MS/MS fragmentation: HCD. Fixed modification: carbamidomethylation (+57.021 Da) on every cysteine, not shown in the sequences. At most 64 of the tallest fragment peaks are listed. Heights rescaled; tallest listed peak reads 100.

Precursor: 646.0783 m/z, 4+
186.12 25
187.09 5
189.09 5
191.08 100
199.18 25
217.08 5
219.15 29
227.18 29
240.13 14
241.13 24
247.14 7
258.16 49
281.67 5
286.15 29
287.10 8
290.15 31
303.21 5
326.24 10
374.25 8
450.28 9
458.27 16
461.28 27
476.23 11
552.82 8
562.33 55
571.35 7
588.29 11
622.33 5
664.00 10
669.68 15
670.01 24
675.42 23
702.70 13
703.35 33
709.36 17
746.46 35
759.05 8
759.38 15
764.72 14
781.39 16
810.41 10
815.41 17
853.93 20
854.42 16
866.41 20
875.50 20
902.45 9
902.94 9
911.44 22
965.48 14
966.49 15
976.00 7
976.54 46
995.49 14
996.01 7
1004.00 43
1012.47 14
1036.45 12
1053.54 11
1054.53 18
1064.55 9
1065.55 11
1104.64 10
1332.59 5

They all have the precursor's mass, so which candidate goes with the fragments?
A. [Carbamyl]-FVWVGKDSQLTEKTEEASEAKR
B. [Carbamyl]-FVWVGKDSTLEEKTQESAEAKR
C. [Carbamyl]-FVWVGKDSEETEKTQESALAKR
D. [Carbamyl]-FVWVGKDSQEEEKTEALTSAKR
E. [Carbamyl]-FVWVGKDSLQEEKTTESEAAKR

D, peptide [Carbamyl]-FVWVGKDSQEEEKTEALTSAKR.

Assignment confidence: 99%
Ion assignments:
internal-GK: 186.12
internal-TS: 189.09
b1: 191.08
internal-VW-CO: 258.16
y5++: 281.67
internal-VW: 286.15
b2: 290.15
y2: 303.21
y3: 374.25
y4: 461.28
b3: 476.23
y10++: 552.82
y5: 562.33
y18+++: 669.68
y18+++ isotope: 670.01
y6: 675.42
y19+++: 702.70
y7: 746.46
y20+++: 764.72
y14++: 810.41
y15++: 853.93
y8: 875.50
y16-H2O++: 902.45
y16-NH3++: 902.94
y16++: 911.44
y17-H2O++: 966.49
y9: 976.54
y18-NH3++: 995.49
y18++: 1004.00
y19++: 1053.54
y10: 1104.64